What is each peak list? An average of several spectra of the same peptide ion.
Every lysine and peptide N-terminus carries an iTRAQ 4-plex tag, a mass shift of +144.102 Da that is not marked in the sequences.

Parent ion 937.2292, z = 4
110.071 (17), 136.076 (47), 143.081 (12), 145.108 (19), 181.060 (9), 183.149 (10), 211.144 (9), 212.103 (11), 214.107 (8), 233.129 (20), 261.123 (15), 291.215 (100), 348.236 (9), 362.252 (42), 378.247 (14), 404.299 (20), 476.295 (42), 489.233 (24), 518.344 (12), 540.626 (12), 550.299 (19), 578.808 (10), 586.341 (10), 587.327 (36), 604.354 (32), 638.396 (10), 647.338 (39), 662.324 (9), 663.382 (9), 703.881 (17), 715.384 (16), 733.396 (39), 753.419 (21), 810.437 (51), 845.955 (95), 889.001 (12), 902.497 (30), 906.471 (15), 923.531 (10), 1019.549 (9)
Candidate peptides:
* LYELNELHHLVNALPYIDSYDNELEQNAK 0.99
PTMs: only the fixed ones; Calculated mass: 3744.8879 Da; Explained intensity: 86%; Bond coverage: 16 of 28
Labelled peaks:
- y1, 291.215
- b13++, 845.955
- b12++, 810.437
- Y immonium, 136.076
- y3, 476.295
- y2, 362.252
- y5, 733.396
- b9++, 647.338
- y4-NH3, 587.327
- y4, 604.354
- b14++, 902.497
- internal PYID, 489.233
- b11++, 753.419
- internal PY-CO, 233.129
- b3, 550.299
- tag ion, 145.108
- b10++, 703.881
- H immonium, 110.071
- y5-H2O, 715.384
- internal PY, 261.123
- b6, 906.471
- b12+++, 540.626
- internal LP-CO, 183.149
- b8++, 578.808
- y4-H2O, 586.341
- internal LP, 211.144
- b7, 1019.549
- b4, 663.382

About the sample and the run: Taxonomy: Plasmodium falciparum. Ions fragmented via HCD.